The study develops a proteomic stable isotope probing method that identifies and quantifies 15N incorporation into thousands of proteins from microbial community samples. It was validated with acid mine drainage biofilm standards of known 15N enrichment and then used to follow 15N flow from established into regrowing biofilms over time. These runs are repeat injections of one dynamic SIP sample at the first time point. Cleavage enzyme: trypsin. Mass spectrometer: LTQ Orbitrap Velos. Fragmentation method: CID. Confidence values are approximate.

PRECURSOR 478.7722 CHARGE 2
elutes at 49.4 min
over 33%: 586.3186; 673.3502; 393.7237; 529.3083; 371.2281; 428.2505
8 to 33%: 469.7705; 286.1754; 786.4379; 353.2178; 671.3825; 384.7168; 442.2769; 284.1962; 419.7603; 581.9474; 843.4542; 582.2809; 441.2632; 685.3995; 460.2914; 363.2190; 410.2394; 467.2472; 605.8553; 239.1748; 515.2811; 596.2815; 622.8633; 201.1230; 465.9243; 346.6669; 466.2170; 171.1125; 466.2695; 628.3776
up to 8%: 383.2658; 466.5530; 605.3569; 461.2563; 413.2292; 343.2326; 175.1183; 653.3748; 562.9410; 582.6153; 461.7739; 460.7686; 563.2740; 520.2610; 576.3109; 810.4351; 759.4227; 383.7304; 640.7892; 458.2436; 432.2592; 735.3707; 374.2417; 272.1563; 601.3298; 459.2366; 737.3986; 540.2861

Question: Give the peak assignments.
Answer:
ion	m/z
y3	374.2417
y5	586.3186
y6	673.3502
y7	786.4379
y7^2	393.7237
y8	843.4542
b2	171.1125
b3	284.1962
b4	371.2281
b8	810.4351
y7-H2O^2	384.7168
y8-H2O^2	413.2292
b4-H2O	353.2178
a4	343.2326
precursor-H2O^2	469.7705
int. LS	201.1230

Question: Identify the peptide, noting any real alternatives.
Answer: LGLSPDQVK - 98%